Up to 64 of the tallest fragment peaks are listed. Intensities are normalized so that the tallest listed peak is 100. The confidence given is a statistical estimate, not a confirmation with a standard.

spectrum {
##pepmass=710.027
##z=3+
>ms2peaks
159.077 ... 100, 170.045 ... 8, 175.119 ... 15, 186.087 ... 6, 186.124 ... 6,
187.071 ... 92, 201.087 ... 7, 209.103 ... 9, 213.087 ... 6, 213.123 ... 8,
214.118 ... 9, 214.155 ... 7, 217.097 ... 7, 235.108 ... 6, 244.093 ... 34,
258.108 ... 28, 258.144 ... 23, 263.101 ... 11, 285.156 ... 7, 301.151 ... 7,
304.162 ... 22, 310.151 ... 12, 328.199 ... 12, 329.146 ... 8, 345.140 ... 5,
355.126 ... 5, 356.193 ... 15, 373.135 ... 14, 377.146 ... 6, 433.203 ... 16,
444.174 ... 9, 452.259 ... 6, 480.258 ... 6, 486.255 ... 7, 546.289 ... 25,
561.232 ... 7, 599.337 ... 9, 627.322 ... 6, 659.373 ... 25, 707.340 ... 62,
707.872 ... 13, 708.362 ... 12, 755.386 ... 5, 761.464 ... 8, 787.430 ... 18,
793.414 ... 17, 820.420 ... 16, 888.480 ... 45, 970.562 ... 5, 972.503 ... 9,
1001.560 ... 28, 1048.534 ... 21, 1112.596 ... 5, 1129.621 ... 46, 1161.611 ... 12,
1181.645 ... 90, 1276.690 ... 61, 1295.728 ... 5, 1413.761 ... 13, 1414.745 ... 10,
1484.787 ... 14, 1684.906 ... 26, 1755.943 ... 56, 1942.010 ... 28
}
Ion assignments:
- y1 +R, 175.119
- y2 +E, 304.162
- y3 +E, 433.203
- y4 +I, 546.289
- y5 +L, 659.373
- y6 +Q, 787.430
- y7 +T, 888.480
- y8 +I, 1001.560
- y9 +Q, 1129.621
- y10 +F, 1276.690
- y11 +H, 1413.761
- y12 +A, 1484.787
- y13++ +T, 793.414
- y14 +V, 1684.906
- y15 +A, 1755.943
- y17 +GE, 1942.010
- b2 +DA, 187.071
- b3 +G, 244.093
- b4 +E, 373.135
- b5 +A, 444.174
- y9-NH3, 1112.596
- b4-H2O, 355.126
- a2, 159.077
- a4, 345.140
- int. EA, 201.087
- int. AH, 209.103
- int. AGE, 258.108
- int. TAH, 310.151
- int. AGEA, 329.146
Proposed peptide: DAGEAVTAHFQITQLIEER
P(correct): 0.99
Modified residues: none | Formula: C92H146N26O32 | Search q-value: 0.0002 | Measured neutral mass: 2127.059 Da | Specificity: one end was not made by the enzyme

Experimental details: Species sampled: Verticillium dahliae JR2. Sample details: strain: JR2; material: mycelium; medium: simulated xylem medium; time: 2 days; extract: GFP pull-down eluate. The proteins had been digested by trypsin. What were the spectra measured on? Q Exactive HF. Fragment peaks have been charge-reduced to 1+ wherever their charge could be determined.